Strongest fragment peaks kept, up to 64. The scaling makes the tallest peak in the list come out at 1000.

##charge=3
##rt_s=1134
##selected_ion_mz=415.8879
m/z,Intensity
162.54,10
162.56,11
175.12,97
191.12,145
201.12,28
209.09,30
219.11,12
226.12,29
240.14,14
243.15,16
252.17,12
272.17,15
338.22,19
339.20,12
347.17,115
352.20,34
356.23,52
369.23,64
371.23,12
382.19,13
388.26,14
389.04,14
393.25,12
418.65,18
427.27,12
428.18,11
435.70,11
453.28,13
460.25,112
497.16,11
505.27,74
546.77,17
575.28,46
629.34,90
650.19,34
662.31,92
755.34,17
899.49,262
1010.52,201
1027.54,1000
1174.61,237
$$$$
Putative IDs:
  AFQNRPYPPR	99%
Formula: C57H84N18O14; Precursor mass error: +0.3 ppm; Share of listed intensity explained: 75%; Bonds covered: 7 of 9; Observed mass: 1244.642 Da; Residues whose order the peaks leave open: N4-R5, P6-Y7
Peaks accounted for: y8 = 1027.54, y7 = 899.49, y9 = 1174.61, y8-NH3 = 1010.52, a2 = 191.12, b3 = 347.17, y1 = 175.12, y5 = 629.34, y3 = 369.23, y3-NH3 = 352.20, y2 = 272.17, b2 = 219.11
Probable second peptide in the scan: NKLPQSDLGDR/3 at m/z 414.89, with b2 = 243.15, b3 = 356.23, b4 = 453.28, y4 = 460.25, y5 = 575.28, y6 = 662.31

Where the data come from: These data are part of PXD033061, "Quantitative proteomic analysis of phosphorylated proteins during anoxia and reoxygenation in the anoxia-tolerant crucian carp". Sample source (organism): Carassius carassius. Cleaved with trypsin. For these measurements the instrument was Q Exactive.